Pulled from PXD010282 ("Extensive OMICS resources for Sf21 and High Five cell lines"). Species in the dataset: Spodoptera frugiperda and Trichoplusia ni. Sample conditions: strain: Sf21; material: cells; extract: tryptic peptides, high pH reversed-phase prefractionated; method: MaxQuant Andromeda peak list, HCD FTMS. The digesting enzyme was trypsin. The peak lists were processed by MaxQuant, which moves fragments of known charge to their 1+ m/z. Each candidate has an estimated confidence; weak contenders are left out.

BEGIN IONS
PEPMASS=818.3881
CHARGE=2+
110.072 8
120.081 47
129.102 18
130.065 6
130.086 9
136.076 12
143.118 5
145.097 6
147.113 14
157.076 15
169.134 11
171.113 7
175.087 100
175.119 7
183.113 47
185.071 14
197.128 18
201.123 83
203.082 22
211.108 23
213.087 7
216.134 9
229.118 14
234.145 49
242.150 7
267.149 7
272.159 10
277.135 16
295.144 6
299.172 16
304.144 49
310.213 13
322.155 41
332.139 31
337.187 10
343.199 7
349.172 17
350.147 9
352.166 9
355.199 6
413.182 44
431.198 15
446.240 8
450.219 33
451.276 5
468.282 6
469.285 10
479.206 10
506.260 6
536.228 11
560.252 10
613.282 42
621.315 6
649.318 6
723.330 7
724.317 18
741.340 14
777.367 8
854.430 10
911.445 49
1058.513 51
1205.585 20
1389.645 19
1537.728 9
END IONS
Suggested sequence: EVW[Oxidation]FFGLQYTDSK (90%)
Chemical formula: C78H106N16O23
Share of listed intensity explained: 56%
Stretches of unproven order: E1-V2
What each peak is:
147.11: y1
234.15: y2
349.17: y3
450.22: y4
613.28: y5
741.34: y6
854.43: y7
911.45: y8
1058.51: y9
1205.59: y10
229.12: b2
129.10: y1-H2O
130.09: y1-NH3
216.13: y2-H2O
723.33: y6-H2O
724.32: y6-NH3
1389.65: y11-H2O
211.11: b2-H2O
413.18: b3-H2O
560.25: b4-H2O
201.12: a2
143.12: internal GL-CO
171.11: internal GL
242.15: internal LQ
267.15: internal FF-CO
295.14: internal FF
299.17: internal GLQ
352.17: internal FFG
446.24: internal FGLQ
506.26: internal LQYT
120.08: immonium F
136.08: immonium Y